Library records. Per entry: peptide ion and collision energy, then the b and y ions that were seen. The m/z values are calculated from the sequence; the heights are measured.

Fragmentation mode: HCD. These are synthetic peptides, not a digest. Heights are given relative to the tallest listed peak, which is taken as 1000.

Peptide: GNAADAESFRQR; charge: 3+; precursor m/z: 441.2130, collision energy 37
172.072:500 <b2>
175.119:200 <y1>
243.109:90 <b3>
303.178:100 <y2>
303.677:20 <y4^2+>
347.193:330 <y5^2+>
411.714:100 <y6^2+>
447.233:1000 <y7^2+>
504.746:690 <y8^2+>
510.231:10 <b10^2+>
540.265:350 <y9^2+>
575.784:240 <y10^2+>
693.379:30 <y5>
822.422:30 <y6>

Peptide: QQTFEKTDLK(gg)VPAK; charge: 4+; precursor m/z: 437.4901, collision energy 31
147.113:290 <y1>
158.105:90 <y3^2+>
207.639:20 <y4^2+>
218.150:250 <y2>
257.124:50 <b2>
315.203:1000 <y3>
358.172:30 <b3>
385.250:30 <y6^2+>
414.271:330 <y4>
463.929:20 <y11^3+>
489.730:30 <b8^2+>
546.272:130 <b9^2+>
557.335:30 <y9^2+>
634.283:20 <b5>
656.409:40 <y5>
695.390:30 <y11^2+>
884.520:10 <y7>
978.453:10 <b8>
985.568:10 <y8>
1091.537:40 <b9>

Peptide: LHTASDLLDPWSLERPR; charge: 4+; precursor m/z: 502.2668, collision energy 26
175.119:20 <y1>
251.150:30 <b2>
313.151:10 <b6^2+>
347.526:210 <y8^3+>
352.198:20 <b3>
369.693:20 <b7^2+>
379.219:30 <y6^2+>
385.868:20 <y9^3+>
423.235:20 <b4>
426.235:20 <b8^2+>
472.259:50 <y7^2+>
510.267:10 <b5>
520.785:1000 <y8^2+>
578.299:550 <y9^2+>
625.294:210 <b6>
634.841:240 <y10^2+>
691.383:20 <y11^2+>
738.378:340 <b7>
851.462:20 <b8>
966.489:20 <b9>

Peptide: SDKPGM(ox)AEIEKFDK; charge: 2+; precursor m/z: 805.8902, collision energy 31
147.113:170 <y1>
203.066:60 <b2>
262.140:360 <y2>
331.161:130 <b3>
409.208:360 <y3>
428.214:80 <b4>
485.235:150 <b5>
537.303:200 <y4>
640.813:720 <y11^2+>
666.346:140 <y5>
675.324:130 <b12^2+>
704.861:580 <y12^2+>
732.837:320 <b13^2+>
779.430:110 <y6>
832.351:70 <b8>
908.472:70 <y7>
945.435:70 <b9>
979.509:220 <y8>
1074.477:130 <b10>
1183.566:110 <y10>
1202.572:70 <b11>
1280.619:1000 <y11>
1464.667:60 <b13>

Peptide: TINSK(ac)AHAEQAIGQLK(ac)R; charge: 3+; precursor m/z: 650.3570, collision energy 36
175.119:200 <y1>
215.139:320 <b2>
329.182:70 <b3>
345.224:70 <y2>
458.309:100 <y3>
586.367:110 <y4>
643.389:1000 <y5>
646.857:220 <y11^2+>
682.376:90 <y12^2+>
756.473:360 <y6>
767.428:120 <y13^2+>
810.944:170 <y14^2+>
827.510:310 <y7>
867.966:600 <y15^2+>
955.568:260 <y8>
1084.611:400 <y9>
1122.554:30 <b10>
1155.648:560 <y10>
1193.591:30 <b11>
1292.707:320 <y11>
1363.744:150 <y12>

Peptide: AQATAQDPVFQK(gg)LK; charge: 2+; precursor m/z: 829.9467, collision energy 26
147.113:50 <y1>
200.103:330 <b2>
260.197:100 <y2>
271.140:250 <b3>
372.188:210 <b4>
443.225:130 <b5>
502.335:140 <y3>
571.283:70 <b6>
630.393:110 <y4>
686.310:190 <b7>
694.880:140 <y11^2+>
730.399:270 <y12^2+>
777.462:190 <y5>
973.583:1000 <y7>
1088.610:580 <y8>
1216.668:470 <y9>
1287.706:360 <y10>
1388.753:240 <y11>
1459.790:190 <y12>

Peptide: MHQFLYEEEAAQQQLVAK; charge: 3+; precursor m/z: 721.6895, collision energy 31
147.113:440 <y1>
218.150:940 <y2>
269.107:380 <b2>
317.218:520 <y3>
397.165:400 <b3>
407.743:80 <y7^2+>
410.694:20 <b6^2+>
430.302:320 <y4>
443.261:80 <y8^2+>
475.215:100 <b7^2+>
539.737:220 <b8^2+>
544.234:460 <b4>
558.361:350 <y5>
604.258:220 <b9^2+>
639.777:100 <b10^2+>
657.318:1000 <b5>
675.295:60 <b11^2+>
686.420:650 <y6>
803.354:110 <b13^2+>
814.478:670 <y7>
820.381:760 <b6>
867.383:70 <b14^2+>
885.515:800 <y8>
923.925:30 <b15^2+>
949.424:620 <b7>
956.552:500 <y9>
1078.466:500 <b8>
1085.595:170 <y10>
1207.509:240 <b9>
1214.638:80 <y11>
1278.546:190 <b10>
1349.583:110 <b11>
1477.642:20 <b12>

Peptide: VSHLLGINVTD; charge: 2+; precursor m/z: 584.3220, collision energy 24
134.045:70 <y1>
235.092:1000 <y2>
324.167:40 <b3>
334.161:70 <y3>
417.745:240 <b8^2+>
437.251:80 <b4>
448.204:80 <y4>
467.279:310 <b9^2+>
517.803:500 <b10^2+>
550.335:130 <b5>
607.356:70 <b6>
618.309:20 <y6>
720.440:260 <b7>
731.393:10 <y7>
834.483:470 <b8>
933.552:630 <b9>
1034.599:10 <b10>

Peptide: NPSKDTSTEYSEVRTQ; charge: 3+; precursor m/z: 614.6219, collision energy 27
147.076:60 <y1>
212.103:70 <b2>
248.124:60 <y2>
299.135:10 <b3>
360.188:70 <y6^2+>
404.225:210 <y3>
416.196:20 <b8^2+>
427.230:10 <b4>
441.719:150 <y7^2+>
480.717:160 <b9^2+>
503.294:530 <y4>
542.257:20 <b5>
562.249:60 <b10^2+>
605.765:50 <b11^2+>
632.336:480 <y5>
643.305:30 <b6>
670.286:20 <b12^2+>
719.368:1000 <y6>
730.337:40 <b7>
772.365:30 <y13^2+>
797.871:40 <b14^2+>
815.881:60 <y14^2+>
831.384:60 <b8>
848.395:20 <b15^2+>
864.408:60 <y15^2+>
882.432:490 <y7>
960.427:240 <b9>
1011.474:90 <y8>
1112.522:20 <y9>
1123.490:30 <b10>

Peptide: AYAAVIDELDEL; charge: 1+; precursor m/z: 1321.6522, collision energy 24
235.108:20 <b2>
306.145:70 <b3>
376.171:20 <y3>
377.182:300 <b4>
476.250:950 <b5>
489.255:30 <y4>
589.334:780 <b6>
618.298:40 <y5>
704.361:320 <b7>
733.325:100 <y6>
833.404:1000 <b8>
846.409:320 <y7>
945.478:90 <y8>
946.488:740 <b9>
1016.515:70 <y9>
1061.515:560 <b10>
1087.552:60 <y10>
1190.558:670 <b11>

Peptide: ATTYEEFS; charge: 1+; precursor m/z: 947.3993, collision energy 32
106.050:280 <y1>
173.092:400 <b2>
253.118:1000 <y2>
274.140:480 <b3>
382.161:120 <y3>
437.203:520 <b4>
566.246:640 <b5>
695.288:480 <b6>